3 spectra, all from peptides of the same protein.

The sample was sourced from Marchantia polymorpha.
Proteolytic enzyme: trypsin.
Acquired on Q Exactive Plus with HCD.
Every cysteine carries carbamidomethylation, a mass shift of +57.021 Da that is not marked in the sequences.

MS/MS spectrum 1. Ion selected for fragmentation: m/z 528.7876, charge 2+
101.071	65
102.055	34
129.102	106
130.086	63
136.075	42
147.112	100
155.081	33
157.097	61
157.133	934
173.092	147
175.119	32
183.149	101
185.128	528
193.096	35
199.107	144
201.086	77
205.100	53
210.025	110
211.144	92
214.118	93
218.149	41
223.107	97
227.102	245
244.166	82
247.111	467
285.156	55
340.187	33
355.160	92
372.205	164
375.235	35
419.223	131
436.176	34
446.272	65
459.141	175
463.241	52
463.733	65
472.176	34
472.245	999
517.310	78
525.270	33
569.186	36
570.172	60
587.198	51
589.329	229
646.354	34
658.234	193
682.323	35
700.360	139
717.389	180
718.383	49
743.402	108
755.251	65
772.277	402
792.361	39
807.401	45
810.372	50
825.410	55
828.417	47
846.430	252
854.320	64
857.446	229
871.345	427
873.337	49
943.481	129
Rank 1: LPEQGISNAK (prob. 0.99)
Peak identities:
| m/z | ion |
|---|---|
| 101.071 | imm Q |
| 102.055 | imm E |
| 129.102 | y1-H2O |
| 130.086 | y1-NH3 |
| 147.112 | y1 |
| 183.149 | a2 |
| 211.144 | b2 |
| 218.149 | y2 |
| 340.187 | b3 |
| 355.160 | PEQ internal |
| 419.223 | y4 |
| 463.241 | y9-H2O 2+ |
| 463.733 | y9-NH3 2+ |
| 472.245 | y9 2+ |
| 525.270 | b5 |
| 589.329 | y6 |
| 700.360 | y7-NH3 |
| 717.389 | y7 |
| 828.417 | y8-H2O |
| 846.430 | y8 |
| 943.481 | y9 |
Probable co-eluting peptide: AEGGPEAASLR/2 at m/z 529.27, with y1 175.119, b2 201.086, y3 375.235, y4 446.272, y5 517.310, y6 646.354, y7 743.402, y9 857.446

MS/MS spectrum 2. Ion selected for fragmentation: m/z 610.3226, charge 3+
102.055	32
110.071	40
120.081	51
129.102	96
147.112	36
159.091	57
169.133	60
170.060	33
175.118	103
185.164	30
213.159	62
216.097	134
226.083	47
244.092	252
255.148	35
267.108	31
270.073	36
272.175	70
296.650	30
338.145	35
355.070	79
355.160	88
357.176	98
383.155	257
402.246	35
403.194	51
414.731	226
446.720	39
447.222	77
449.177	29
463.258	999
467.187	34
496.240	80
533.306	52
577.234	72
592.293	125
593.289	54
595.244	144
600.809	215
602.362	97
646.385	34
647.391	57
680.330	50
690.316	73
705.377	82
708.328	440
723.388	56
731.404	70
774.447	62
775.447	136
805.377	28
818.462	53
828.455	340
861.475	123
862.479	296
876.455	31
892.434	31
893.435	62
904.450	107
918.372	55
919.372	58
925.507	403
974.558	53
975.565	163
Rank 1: EHAEQLPVPPESLGGIR (prob. 0.99)
Peak identities:
| m/z | ion |
|---|---|
| 102.055 | a1 |
| 110.071 | imm H |
| 175.118 | y1 |
| 267.108 | b2 |
| 338.145 | b3 |
| 402.246 | y4 |
| 403.194 | b7 2+ |
| 414.731 | y8 2+ |
| 449.177 | b4-H2O |
| 463.258 | y9 2+ |
| 467.187 | b4 |
| 577.234 | b5-H2O |
| 595.244 | b5 |
| 602.362 | y6 |
| 680.330 | a6 |
| 690.316 | b6-H2O |
| 708.328 | b6 |
| 731.404 | y7 |
| 805.377 | b7 |
| 828.455 | y8 |
| 876.455 | a8 |
| 904.450 | b8 |
| 925.507 | y9 |

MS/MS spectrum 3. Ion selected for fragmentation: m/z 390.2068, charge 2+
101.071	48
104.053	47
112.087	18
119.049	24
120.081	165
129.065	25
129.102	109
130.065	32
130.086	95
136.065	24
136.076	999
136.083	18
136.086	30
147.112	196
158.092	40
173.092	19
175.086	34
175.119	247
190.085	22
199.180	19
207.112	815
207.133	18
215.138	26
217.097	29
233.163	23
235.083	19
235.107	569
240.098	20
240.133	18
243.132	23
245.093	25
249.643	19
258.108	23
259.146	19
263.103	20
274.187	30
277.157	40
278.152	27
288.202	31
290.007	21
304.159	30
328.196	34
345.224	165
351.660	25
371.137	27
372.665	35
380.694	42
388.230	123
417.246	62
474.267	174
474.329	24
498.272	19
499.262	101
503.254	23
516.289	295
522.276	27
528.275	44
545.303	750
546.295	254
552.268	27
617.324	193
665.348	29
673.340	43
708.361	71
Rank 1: AYAEGIR (prob. 0.99)
Peak identities:
| m/z | ion |
|---|---|
| 112.087 | imm R-NH3 |
| 136.076 | imm Y |
| 158.092 | y1-NH3 |
| 175.119 | y1 |
| 207.112 | a2 |
| 217.097 | b2-H2O |
| 235.107 | b2 |
| 240.098 | AEG-H2O internal |
| 258.108 | AEG internal |
| 278.152 | a3 |
| 288.202 | y2 |
| 328.196 | y3-NH3 |
| 345.224 | y3 |
| 474.267 | y4 |
| 528.275 | y5-NH3 |
| 545.303 | y5 |
| 708.361 | y6 |

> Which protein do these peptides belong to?
Glutamyl-tRNA reductase (AXG93_2145s1320, A0A176VZK7).

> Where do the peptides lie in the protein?
LPEQGISNAK (284-293), EHAEQLPVPPESLGGIR (372-388), AYAEGIR (464-470).

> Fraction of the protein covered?
34 of 558 residues covered (6%).